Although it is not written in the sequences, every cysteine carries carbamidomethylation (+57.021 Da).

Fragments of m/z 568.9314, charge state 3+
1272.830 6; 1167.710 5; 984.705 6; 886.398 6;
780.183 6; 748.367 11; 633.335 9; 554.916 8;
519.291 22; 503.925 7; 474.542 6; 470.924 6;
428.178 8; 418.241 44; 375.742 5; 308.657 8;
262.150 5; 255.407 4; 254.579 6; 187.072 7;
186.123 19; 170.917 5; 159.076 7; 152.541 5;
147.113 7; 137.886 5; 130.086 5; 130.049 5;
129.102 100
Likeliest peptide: GKPSNESADADNTGVSR
How sure: 0.90
Alternative assignments: -
PTMs: none; Error: +0.8 ppm; Matched intensity: 38%; Bond coverage: 7 of 16; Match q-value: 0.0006; Source protein: WD repeat-containing protein 63 (NEMVEDRAFT_v1g221510, A7T2S2); Protein's organism: Nematostella vectensis; Measured neutral mass: 1703.772 Da; Order not shown by the fragments: G1-K2, P3-D9, G14-V15, S16-R17
Peaks accounted for: 186.12: b2; 262.15: y2; 308.66: y6-NH3++; 418.24: y4; 428.18: internal PSNE; 519.29: y5; 633.34: y6; 748.37: y7; 886.40: b9

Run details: Source organism: Nematostella vectensis. Peptides were generated by digestion with trypsin. MS instrument: Q Exactive. Fragment peaks have been charge-reduced to 1+ wherever their charge could be determined.